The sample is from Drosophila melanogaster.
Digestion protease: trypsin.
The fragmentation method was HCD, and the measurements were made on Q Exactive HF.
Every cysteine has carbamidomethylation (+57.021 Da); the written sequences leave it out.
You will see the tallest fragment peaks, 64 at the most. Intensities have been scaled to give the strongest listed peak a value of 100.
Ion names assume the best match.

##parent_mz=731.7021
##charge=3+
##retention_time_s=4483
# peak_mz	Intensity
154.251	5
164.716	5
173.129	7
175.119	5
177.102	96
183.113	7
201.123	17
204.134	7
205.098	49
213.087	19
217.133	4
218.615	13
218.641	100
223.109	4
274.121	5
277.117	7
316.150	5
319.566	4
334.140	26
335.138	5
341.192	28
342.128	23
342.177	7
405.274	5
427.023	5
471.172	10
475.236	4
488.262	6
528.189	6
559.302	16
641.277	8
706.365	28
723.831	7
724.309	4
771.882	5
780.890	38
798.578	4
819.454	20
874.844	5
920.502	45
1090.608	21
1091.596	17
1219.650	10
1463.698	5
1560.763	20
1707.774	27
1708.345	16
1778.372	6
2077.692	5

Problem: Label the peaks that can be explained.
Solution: y2 204.134 | y3 341.192 | y4 488.262 | y5 559.302 | y6 706.365 | y7 819.454 | y8 920.502 | y10 1090.608 | y11 1219.650 | y14 1560.763 | y14^2+ 780.890 | b2 205.098 | b3 334.140 | y14-H2O^2+ 771.882 | a2 177.102 | internal SI-CO 173.129 | internal SI-H2O 183.113 | internal SI 201.123 | internal PD 213.087 | internal FE 277.117 | internal EVS 316.150 | internal PDE 342.128 | internal PDEE 471.172 | internal PDEEGI 641.277

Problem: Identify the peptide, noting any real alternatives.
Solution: GFEVSIPDEEGITLFAFHGK [99%]

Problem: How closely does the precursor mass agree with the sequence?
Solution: The calculated m/z equals 731.7003; accordingly, the error equals +2.5 ppm.